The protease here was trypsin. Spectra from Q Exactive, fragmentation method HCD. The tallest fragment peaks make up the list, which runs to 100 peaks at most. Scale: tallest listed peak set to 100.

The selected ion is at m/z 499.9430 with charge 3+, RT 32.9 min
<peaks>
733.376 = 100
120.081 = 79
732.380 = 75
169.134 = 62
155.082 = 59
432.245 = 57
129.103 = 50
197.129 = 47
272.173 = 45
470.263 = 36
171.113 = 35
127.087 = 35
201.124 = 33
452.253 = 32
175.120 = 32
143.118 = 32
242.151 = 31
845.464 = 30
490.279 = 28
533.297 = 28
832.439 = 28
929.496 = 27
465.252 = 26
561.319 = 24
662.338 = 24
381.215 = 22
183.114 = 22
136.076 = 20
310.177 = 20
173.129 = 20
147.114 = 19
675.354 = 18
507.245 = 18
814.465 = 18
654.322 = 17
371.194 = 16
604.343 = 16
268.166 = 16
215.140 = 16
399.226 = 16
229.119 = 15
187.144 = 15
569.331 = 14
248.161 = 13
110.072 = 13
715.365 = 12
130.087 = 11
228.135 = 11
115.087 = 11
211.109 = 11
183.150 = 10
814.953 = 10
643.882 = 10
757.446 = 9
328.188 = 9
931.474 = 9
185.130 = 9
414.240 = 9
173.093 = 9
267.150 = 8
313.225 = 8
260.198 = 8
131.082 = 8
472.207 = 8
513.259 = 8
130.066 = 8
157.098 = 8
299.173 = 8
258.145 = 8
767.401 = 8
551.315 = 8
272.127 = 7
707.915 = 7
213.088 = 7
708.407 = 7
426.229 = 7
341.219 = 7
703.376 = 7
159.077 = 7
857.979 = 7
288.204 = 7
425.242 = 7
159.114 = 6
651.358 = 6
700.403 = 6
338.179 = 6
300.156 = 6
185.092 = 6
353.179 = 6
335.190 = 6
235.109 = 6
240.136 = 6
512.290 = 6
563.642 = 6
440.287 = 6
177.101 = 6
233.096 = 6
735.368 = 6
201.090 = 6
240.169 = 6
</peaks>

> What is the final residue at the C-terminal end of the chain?
Residue: lysine (K).

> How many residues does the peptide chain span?
The peptide has 15 residues.

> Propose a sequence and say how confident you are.
EVVAAVPVAETPSTK (prob. 0.99)

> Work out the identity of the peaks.
147.114 y1 +K, 248.161 y2 +T, 335.190 y3 +S, 432.245 y4 +P, 533.297 y5 +T, 267.150 y5(2+), 662.338 y6 +E, 733.376 y7 +A, 832.439 y8 +V, 929.496 y9 +P, 465.252 y9(2+), 229.119 b2 +EV, 328.188 b3 +V, 399.226 b4 +A, 470.263 b5 +A, 569.331 b6 +V, 129.103 y1-18, 130.087 y1-17, 414.240 y4-18, 258.145 y5-18(2+), 715.365 y7-18, 211.109 b2-18, 310.177 b3-18, 381.215 b4-18, 452.253 b5-18, 551.315 b6-18, 201.124 a2, 242.151 int. VAA, 268.166 int. AVP, 300.156 int. VAE, 341.219 int. VVAA

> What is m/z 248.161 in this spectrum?
You are looking at y2 at m/z 248.161, which corresponds to the last 2 residues (TK), charge 1+.

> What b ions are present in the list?
b2, b3, b4, b5 and b6.